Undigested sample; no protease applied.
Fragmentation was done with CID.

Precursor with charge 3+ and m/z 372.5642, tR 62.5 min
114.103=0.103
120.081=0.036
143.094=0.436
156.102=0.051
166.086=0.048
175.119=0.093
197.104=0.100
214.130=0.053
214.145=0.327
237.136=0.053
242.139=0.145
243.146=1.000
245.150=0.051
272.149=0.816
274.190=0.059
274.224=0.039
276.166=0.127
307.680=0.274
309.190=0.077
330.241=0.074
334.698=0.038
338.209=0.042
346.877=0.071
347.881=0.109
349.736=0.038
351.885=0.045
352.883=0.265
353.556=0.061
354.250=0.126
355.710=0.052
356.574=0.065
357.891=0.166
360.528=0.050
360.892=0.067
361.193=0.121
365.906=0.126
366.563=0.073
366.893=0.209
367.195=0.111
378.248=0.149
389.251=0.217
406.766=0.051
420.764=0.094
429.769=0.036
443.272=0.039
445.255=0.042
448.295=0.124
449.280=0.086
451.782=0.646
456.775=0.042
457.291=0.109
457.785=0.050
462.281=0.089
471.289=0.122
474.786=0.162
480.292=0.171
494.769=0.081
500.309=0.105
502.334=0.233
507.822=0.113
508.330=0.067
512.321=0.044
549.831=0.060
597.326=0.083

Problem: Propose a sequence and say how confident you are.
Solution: GRFPRLLTR, almost certain, 99%

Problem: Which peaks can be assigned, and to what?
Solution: Imm-F = 120.081 | y1 = 175.119 | b2-NH3 = 197.104 | b2 = 214.130 | y2 = 276.166 | b5++ = 307.680 | y8+++ = 353.556 | b6-NH3++ = 355.710 | precursor-H2O+++ = 366.563 | precursor-NH3+++ = 366.893 | y6++ = 378.248 | y3 = 389.251 | b7++ = 420.764 | y7-NH3++ = 443.272 | y7++ = 451.782 | b8-H2O++ = 462.281 | b8++ = 471.289 | y4 = 502.334 | b5-NH3 = 597.326